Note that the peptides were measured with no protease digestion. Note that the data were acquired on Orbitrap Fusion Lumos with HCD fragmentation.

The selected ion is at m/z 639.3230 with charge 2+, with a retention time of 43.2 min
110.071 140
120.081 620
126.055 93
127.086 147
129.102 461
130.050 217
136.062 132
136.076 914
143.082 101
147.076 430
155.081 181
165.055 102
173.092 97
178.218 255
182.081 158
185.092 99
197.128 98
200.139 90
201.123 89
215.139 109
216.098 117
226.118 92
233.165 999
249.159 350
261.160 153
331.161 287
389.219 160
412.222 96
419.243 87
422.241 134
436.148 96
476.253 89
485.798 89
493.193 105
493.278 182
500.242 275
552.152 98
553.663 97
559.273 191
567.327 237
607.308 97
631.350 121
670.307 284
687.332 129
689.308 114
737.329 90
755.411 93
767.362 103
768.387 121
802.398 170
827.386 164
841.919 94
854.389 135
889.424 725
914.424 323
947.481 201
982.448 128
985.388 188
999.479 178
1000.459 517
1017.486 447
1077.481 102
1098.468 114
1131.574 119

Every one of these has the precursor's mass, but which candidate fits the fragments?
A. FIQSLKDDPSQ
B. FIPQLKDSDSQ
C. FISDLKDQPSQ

Selected: A, FIQSLKDDPSQ. Counting the matched b and y ions gives 11 for A, 4 for B and 6 for C.

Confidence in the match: 0.99
Interpreted peaks:
| m/z | ion |
|---|---|
| 233.165 | a2 |
| 889.424 | y8 |
| 120.081 | immonium F |
| 1000.459 | y9-NH3 |
| 1017.486 | y9 |
| 147.076 | y1 |
| 331.161 | y3 |
| 500.242 | y9-H2O++ |
| 130.050 | y1-NH3 |
| 947.481 | b8 |
| 999.479 | y9-H2O |
| 802.398 | y7 |
| 389.219 | b3 |
| 261.160 | b2 |
| 1131.574 | b10 |
| 216.098 | y2-H2O |
| 689.308 | y6 |
| 185.092 | internal PS |
| 476.253 | b4 |
| 201.123 | internal SL |
Probable co-eluting peptide: DSYSSSRSDLY, charge 2, m/z 640.28; its peaks: y1 182.081, y7 827.386, y8 914.424, b9 985.388, y9 1077.481, b10 1098.468